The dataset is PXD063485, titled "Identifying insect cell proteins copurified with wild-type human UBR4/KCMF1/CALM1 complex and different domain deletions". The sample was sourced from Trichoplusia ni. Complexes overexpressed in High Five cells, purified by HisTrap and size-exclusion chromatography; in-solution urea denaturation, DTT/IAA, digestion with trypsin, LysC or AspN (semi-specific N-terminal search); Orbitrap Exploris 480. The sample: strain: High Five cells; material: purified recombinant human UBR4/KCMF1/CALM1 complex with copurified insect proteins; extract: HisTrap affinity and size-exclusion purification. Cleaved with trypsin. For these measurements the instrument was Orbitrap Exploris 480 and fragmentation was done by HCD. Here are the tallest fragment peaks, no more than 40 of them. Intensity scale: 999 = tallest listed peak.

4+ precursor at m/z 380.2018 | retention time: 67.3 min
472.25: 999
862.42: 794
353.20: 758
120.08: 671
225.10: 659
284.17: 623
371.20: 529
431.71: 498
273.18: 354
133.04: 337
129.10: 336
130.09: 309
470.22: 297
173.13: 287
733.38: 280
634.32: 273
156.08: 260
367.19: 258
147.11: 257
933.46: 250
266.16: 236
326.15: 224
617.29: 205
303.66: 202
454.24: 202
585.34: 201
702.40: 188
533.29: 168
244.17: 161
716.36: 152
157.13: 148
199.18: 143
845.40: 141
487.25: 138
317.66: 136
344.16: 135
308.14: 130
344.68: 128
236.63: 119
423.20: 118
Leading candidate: C(cam)GIRFVEALTSHK (99%)
Mass error: -2.6 ppm | Matched intensity: 82% | Backbone bonds with an ion: 9 of 12 | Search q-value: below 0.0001 | From protein: Protein virilizer (LOC113498227, A0A7E5W057) | Taxon: Trichoplusia ni | Observed mass: 1516.778 Da
Peak identities:
147.11: y1+
284.17: y2+
371.20: y3+
472.25: y4+
236.63: y4++
585.34: y5+
487.25: b4+
634.32: b5+
317.66: b5++
733.38: b6+
367.19: b6++
862.42: b7+
431.71: b7++
933.46: b8+
129.10: y1-H2O+
130.09: y1-NH3+
266.16: y2-H2O+
353.20: y3-H2O+
454.24: y4-H2O+
470.22: b4-NH3+
617.29: b5-NH3+
716.36: b6-NH3+
845.40: b7-NH3+
423.20: b7-NH3++
133.04: a1+
225.10: internal SH
308.14: internal TSH-H2O
326.15: internal TSH
120.08: imm(F)